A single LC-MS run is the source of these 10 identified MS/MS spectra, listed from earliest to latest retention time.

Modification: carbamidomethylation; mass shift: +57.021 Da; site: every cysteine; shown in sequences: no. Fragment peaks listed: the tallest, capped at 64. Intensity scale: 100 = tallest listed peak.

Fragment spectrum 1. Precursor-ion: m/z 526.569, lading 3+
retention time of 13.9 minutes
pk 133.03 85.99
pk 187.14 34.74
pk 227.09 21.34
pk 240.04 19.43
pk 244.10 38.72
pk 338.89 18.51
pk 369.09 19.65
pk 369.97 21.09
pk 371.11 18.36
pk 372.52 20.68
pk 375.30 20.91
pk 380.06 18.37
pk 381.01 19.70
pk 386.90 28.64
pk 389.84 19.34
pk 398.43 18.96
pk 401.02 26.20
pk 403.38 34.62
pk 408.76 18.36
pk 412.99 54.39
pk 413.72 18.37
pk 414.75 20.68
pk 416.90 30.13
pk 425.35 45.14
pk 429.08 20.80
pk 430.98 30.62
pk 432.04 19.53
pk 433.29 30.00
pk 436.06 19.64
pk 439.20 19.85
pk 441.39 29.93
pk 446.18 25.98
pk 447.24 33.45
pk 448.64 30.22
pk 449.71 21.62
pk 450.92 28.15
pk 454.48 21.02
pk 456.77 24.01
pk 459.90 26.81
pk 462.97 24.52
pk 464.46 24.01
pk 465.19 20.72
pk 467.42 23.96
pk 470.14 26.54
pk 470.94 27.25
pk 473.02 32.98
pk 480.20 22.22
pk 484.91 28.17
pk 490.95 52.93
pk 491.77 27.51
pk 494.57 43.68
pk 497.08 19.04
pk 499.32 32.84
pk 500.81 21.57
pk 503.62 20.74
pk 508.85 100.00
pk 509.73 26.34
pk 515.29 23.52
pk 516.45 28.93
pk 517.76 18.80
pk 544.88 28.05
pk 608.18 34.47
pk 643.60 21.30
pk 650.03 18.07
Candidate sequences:
1. KEEKQEAGEEGTEN: 0.90
Formula: C62H100N18O30
Monoisotopic mass: 1576.6853 Da
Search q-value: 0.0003
Neutral mass: 1576.685 Da
Stretches of unproven order: K1-G8, E9-G11, T12-E13
Explained peaks: 133.03 (y1), 450.92 (b8++), 608.18 (b11++), 515.29 (b4 or b9++)

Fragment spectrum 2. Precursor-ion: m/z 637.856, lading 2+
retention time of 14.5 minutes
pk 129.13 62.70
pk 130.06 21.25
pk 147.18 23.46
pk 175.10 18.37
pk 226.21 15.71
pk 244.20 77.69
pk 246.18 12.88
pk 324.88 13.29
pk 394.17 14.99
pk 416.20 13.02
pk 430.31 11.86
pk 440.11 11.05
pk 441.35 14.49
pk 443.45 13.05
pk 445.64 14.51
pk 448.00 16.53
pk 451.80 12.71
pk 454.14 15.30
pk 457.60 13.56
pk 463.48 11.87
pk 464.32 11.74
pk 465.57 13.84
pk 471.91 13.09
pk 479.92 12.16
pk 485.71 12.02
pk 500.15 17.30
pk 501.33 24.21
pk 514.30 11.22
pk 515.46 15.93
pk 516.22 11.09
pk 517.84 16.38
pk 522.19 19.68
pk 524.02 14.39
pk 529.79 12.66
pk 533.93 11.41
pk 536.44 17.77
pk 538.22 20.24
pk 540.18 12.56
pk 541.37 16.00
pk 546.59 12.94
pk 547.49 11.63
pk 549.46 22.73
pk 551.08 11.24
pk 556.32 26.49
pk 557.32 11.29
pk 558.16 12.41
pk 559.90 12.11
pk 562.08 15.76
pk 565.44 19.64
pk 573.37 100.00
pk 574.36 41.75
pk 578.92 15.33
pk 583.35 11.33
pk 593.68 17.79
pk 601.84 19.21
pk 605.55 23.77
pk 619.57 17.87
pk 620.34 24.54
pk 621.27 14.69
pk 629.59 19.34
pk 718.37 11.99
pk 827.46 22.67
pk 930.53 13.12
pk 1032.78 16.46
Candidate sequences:
1. KNADKSSQAVVK: 0.99
Formula: C53H95N17O19
Monoisotopic mass: 1273.6990 Da
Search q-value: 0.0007
Neutral mass: 1273.697 Da
Stretches of unproven order: K1-K5, S6-Q8
Explained peaks: 147.18 (y1), 246.18 (y2), 416.20 (y4), 718.37 (y7), 930.53 (b9), 129.13 (y1-H2O), 226.21 (b2-NH3), 540.18 (b5-NH3)

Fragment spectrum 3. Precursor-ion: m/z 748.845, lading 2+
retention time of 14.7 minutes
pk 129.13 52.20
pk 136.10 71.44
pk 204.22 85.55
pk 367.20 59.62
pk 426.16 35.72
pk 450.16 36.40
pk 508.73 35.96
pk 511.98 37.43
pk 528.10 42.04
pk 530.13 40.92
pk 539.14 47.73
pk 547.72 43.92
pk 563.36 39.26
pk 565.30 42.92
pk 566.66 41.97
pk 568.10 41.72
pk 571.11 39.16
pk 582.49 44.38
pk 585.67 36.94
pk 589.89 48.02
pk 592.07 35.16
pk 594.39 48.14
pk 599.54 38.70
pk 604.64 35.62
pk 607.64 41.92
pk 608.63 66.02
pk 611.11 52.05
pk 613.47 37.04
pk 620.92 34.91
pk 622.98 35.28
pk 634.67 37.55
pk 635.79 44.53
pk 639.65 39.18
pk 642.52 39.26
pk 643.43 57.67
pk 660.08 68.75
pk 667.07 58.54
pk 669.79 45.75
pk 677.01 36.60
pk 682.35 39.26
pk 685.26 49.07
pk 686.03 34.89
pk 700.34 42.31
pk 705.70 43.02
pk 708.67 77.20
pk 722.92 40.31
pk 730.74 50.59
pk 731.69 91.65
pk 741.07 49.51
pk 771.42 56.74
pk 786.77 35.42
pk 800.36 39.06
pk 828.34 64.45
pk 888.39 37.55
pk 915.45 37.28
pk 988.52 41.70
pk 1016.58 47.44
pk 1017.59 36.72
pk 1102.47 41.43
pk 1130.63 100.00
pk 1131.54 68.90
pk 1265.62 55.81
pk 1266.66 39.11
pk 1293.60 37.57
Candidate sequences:
1. GNRGSGGGQGSTNYGK: 0.99
Formula: C58H93N23O24
Monoisotopic mass: 1495.6764 Da
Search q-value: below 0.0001
Neutral mass: 1495.675 Da
Stretches of unproven order: G1-G8, G10-S11, G15-K16
Explained peaks: 204.22 (y2), 367.20 (y3), 582.49 (y5), 643.43 (b8), 771.42 (b9), 915.45 (b11), 1016.58 (b12), 1130.63 (b13), 1293.60 (b14), 136.10 (imm Y), 1017.59 (b12 13C), 1131.54 (b13 13C)

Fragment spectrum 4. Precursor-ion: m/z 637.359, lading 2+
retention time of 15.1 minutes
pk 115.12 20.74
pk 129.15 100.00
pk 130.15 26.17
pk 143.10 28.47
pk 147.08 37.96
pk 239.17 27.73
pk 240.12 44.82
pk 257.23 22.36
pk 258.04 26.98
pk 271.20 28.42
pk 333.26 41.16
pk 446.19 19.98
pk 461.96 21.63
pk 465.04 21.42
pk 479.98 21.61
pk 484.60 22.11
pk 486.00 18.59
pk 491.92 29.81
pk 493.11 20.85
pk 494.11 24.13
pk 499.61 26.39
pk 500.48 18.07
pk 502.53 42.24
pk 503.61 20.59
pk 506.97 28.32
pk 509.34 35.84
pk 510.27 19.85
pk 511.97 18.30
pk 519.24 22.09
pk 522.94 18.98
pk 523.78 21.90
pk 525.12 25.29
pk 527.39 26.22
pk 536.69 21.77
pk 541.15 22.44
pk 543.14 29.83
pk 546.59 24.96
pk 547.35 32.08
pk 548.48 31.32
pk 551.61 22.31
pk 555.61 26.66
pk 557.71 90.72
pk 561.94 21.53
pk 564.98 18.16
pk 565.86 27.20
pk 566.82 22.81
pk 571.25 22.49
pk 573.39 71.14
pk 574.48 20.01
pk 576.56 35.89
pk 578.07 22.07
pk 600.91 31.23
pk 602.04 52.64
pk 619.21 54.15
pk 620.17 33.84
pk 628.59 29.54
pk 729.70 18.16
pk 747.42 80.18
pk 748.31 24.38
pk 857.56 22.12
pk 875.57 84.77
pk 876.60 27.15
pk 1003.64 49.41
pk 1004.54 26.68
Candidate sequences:
1. AAQKKAETIGEK: 0.99
Formula: C54H96N16O19
Monoisotopic mass: 1272.7038 Da
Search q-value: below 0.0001
Neutral mass: 1272.703 Da
Stretches of unproven order: A6-E7, G10-E11
Explained peaks: 147.08 (y1), 333.26 (y3), 446.19 (y4), 547.35 (y5), 747.42 (y7), 875.57 (y8), 1003.64 (y9), 502.53 (y9++), 602.04 (y11++), 143.10 (b2), 271.20 (b3), 527.39 (b5), 129.15 (y1-H2O), 857.56 (y8-H2O), 509.34 (b5-H2O), 115.12 (a2), 628.59 (p-H2O++), 748.31 (y7 13C), 876.60 (y8 13C), 1004.54 (y9 13C)

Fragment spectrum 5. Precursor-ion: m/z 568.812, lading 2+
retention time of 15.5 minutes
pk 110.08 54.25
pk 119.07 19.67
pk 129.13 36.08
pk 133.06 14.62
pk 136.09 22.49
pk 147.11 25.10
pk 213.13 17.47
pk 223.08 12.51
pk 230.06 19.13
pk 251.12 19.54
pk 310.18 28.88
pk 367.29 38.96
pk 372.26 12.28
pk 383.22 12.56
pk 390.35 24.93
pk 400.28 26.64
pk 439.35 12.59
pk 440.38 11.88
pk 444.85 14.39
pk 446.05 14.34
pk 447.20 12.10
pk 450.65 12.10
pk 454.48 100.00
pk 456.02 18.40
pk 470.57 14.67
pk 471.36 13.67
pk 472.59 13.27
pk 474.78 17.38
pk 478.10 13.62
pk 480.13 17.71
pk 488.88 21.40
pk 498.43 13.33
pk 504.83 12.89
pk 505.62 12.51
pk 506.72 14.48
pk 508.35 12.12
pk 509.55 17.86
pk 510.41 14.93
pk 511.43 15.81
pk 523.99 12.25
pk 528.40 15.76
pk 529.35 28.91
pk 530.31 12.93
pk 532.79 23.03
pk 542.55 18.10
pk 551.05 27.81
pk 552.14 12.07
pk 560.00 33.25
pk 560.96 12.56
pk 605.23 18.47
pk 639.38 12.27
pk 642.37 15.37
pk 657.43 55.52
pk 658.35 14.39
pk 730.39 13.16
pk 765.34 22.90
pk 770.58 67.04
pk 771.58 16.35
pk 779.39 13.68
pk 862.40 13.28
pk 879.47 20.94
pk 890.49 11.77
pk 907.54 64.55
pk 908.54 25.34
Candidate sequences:
1. QTPHLREQK: 0.98
Formula: C48H81N17O15
Monoisotopic mass: 1135.6098 Da
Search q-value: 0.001
Neutral mass: 1135.609 Da
Stretches of unproven order: P3-R6
Explained peaks: 147.11 (y1), 907.54 (y7), 454.48 (y7++), 504.83 (y8++), 230.06 (b2), 367.29 (b6++), 862.40 (b7), 129.13 (y1-H2O), 890.49 (y7-NH3), 213.13 (b2-NH3), 310.18 (b3-NH3), 560.00 (p-H2O++), 110.08 (imm H), 908.54 (y7 13C)

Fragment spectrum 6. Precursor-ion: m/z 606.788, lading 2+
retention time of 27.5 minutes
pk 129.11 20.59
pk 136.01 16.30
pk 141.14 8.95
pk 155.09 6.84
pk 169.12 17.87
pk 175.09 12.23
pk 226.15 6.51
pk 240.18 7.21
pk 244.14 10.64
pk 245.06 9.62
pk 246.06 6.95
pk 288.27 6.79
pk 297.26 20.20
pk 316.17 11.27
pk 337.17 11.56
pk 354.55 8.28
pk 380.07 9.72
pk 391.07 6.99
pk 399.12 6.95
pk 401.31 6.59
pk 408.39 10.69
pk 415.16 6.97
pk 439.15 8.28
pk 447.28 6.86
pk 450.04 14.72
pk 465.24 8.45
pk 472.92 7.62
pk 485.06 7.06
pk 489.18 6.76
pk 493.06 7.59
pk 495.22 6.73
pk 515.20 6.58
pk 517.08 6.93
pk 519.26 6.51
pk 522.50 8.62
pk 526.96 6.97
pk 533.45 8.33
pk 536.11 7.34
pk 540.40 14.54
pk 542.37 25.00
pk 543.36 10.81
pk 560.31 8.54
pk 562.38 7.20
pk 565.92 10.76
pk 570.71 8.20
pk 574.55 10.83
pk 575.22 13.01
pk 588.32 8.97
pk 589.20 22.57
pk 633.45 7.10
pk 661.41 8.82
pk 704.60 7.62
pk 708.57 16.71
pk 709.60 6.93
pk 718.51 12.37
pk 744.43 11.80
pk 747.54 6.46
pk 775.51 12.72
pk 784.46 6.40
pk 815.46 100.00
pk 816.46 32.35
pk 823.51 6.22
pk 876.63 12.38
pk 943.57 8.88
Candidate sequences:
1. YSM[Oxidation]PGTLNSRA: 0.99
Formula: C50H81N15O18S
Monoisotopic mass: 1211.5605 Da
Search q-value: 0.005
Neutral mass: 1211.561 Da
Stretches of unproven order: Y1-M3, N8-A11
Explained peaks: 447.28 (y4), 560.31 (y5), 661.41 (y6), 718.51 (y7), 815.46 (y8), 408.39 (y8++), 495.22 (b4), 316.17 (y3-NH3), 542.37 (y5-H2O), 380.07 (b3-H2O), 543.36 (y5-H2O 13C), 816.46 (y8 13C)

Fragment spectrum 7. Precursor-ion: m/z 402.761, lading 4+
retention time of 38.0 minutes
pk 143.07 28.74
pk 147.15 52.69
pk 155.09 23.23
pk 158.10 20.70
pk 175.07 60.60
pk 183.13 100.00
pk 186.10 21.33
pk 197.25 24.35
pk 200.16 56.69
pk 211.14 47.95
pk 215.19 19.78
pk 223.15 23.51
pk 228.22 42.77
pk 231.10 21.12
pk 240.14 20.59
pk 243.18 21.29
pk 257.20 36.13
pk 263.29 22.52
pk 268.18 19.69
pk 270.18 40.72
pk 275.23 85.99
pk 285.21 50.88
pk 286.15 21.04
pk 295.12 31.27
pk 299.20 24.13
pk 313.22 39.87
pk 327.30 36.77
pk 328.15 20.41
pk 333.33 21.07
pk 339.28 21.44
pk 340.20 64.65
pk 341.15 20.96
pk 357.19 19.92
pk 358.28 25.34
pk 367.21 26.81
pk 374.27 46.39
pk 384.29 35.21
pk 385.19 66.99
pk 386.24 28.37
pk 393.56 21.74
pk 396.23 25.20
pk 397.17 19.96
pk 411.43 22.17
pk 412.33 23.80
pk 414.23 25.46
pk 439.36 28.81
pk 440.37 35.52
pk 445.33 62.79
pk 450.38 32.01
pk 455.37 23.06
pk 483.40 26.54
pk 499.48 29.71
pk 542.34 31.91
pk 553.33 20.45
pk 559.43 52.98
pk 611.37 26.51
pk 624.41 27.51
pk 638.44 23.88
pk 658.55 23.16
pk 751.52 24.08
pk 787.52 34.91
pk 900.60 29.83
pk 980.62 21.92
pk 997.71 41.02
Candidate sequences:
1. AKLGLKPLEVNAVKK: 0.99
Formula: C74H134N20O19
Monoisotopic mass: 1607.0134 Da
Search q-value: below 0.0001
Neutral mass: 1607.015 Da
Stretches of unproven order: A1-K2, G4-L5, E9-V10
Explained peaks: 147.15 (y1), 275.23 (y2), 374.27 (y3), 445.33 (y4), 223.15 (y4++), 559.43 (y5), 787.52 (y7), 900.60 (y8), 997.71 (y9), 499.48 (y9++), 200.16 (b2), 313.22 (b3), 483.40 (b5), 411.43 (b8++), 257.20 (y2-H2O), 980.62 (y9-NH3), 183.13 (b2-NH3), 285.21 (a3), 455.37 (a5), 658.55 (y6 or b13-H2O++)

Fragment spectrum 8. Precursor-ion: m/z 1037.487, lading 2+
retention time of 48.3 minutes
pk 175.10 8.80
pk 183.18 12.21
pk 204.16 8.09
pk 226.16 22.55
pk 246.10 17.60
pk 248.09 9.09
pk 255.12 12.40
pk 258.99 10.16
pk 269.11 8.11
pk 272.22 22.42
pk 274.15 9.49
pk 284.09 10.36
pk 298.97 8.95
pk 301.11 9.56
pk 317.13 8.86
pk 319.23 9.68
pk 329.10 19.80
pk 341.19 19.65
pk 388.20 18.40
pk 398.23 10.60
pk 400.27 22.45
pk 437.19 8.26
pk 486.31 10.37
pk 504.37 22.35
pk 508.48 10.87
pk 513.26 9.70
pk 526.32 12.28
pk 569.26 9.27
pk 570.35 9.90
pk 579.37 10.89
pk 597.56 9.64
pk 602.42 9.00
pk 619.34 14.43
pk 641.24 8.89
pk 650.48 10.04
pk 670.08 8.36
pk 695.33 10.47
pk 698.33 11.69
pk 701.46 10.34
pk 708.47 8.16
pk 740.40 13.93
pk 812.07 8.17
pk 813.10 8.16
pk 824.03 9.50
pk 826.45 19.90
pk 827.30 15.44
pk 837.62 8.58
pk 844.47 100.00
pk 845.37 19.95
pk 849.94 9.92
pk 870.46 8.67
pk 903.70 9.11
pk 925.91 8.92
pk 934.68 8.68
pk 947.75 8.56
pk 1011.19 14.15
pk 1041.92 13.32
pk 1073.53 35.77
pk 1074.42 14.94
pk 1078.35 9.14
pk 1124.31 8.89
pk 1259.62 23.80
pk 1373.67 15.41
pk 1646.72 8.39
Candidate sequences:
1. GVDGVCLNWGGDPQDGKATK: 0.99
Formula: C87H136N26O31S
Monoisotopic mass: 2072.9586 Da
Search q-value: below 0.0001
Neutral mass: 2072.959 Da
Stretches of unproven order: G1-D3, C6-L7, G10-D12, P13-Q14, G16-K17, T19-K20
Explained peaks: 248.09 (y2), 319.23 (y3), 504.37 (y5), 619.34 (y6), 844.47 (y8), 1073.53 (y11), 1259.62 (y12), 1373.67 (y13), 1646.72 (y15), 824.03 (y15++), 272.22 (b3), 329.10 (b4), 701.46 (b7), 486.31 (y5-H2O), 602.42 (y6-NH3), 826.45 (y8-H2O), 400.27 (a5), 301.11 (a4 or y3-H2O), 845.37 (y8 13C), 1074.42 (y11 13C)

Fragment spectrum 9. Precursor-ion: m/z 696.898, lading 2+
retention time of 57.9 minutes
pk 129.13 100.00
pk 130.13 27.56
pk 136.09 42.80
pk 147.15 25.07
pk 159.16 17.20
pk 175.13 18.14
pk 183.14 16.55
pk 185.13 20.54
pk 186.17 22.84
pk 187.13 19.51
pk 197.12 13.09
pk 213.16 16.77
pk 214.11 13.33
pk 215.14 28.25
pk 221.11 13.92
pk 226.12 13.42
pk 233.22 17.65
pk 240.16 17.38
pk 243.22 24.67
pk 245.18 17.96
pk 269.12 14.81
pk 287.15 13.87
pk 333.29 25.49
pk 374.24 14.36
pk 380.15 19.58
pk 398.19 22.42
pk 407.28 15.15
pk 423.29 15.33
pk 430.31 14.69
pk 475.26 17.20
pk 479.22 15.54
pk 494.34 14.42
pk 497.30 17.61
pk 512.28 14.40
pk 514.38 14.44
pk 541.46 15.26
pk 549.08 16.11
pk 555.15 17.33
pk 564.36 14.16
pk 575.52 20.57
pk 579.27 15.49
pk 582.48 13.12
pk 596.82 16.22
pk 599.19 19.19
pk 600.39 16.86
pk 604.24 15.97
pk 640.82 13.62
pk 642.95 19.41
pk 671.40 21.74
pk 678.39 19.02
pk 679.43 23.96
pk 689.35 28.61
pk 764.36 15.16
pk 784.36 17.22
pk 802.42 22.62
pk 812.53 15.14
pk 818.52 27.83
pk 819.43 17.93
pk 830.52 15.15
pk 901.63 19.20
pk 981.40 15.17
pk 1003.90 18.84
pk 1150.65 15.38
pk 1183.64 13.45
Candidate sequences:
1. ELFGKFGPALSVK: 0.98
Formula: C67H105N15O17
Monoisotopic mass: 1391.7813 Da
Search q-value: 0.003
Neutral mass: 1391.781 Da
Stretches of unproven order: E1-L2, F3-K5, G7-L10, S11-V12
Explained peaks: 147.15 (y1), 333.29 (y3), 671.40 (y7), 818.52 (y8), 1150.65 (y11), 243.22 (b2), 575.52 (b5), 129.13 (y1-H2O), 215.14 (a2), 819.43 (y8 13C)

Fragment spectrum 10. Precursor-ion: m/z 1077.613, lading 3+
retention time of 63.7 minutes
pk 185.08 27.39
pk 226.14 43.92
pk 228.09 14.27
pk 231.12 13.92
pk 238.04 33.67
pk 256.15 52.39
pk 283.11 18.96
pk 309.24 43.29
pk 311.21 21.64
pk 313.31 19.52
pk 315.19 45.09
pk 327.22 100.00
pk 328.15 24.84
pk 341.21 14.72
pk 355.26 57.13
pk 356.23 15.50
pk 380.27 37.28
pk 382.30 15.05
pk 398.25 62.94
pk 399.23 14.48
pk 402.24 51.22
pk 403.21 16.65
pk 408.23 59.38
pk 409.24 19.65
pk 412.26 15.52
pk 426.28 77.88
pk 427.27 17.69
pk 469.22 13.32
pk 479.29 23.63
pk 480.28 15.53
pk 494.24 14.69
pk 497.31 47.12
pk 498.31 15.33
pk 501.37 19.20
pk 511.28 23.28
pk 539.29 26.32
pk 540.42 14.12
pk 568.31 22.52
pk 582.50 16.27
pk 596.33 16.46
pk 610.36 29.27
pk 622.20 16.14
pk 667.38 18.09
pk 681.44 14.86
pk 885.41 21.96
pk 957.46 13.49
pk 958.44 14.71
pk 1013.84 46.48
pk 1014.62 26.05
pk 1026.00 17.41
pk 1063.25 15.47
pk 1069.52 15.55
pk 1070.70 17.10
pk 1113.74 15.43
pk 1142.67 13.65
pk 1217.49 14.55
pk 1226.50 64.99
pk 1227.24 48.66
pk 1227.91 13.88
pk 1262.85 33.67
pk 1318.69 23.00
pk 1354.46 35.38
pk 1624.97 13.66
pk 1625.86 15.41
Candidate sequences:
1. GLPSAVALAPQTVPVEKDTSKAIETLLVSPAK: 0.85
Formula: C145H248N36O46
Monoisotopic mass: 3229.8173 Da
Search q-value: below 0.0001
Neutral mass: 3229.817 Da
Stretches of unproven order: G1-S4, V6-A7, L8-A9, P10-Q11, P14-A22, E24-L27, P30-K32
Explained peaks: 315.19 (y3), 402.24 (y4), 501.37 (y5), 957.46 (y9), 479.29 (y9++), 1070.70 (y10), 1013.84 (y19++), 1063.25 (y20++), 1113.74 (y21++), 1226.50 (y23++), 1318.69 (y25++), 355.26 (b4), 426.28 (b5), 596.33 (b7), 408.23 (b5-H2O), 681.44 (a8), 356.23 (b4 13C), 403.21 (y4 13C), 409.24 (b5-H2O 13C), 427.27 (b5 13C)

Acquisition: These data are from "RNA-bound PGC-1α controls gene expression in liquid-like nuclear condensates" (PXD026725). The sample was prepared from Mus musculus. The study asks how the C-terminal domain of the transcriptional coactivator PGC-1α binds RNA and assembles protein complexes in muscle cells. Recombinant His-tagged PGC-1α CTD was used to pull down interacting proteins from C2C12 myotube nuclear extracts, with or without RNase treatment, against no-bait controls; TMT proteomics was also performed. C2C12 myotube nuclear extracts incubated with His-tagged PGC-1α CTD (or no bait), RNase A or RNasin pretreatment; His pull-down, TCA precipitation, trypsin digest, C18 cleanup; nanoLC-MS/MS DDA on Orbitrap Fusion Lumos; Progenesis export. Protease: trypsin. Fragment m/z values are accurate only to about 0.5.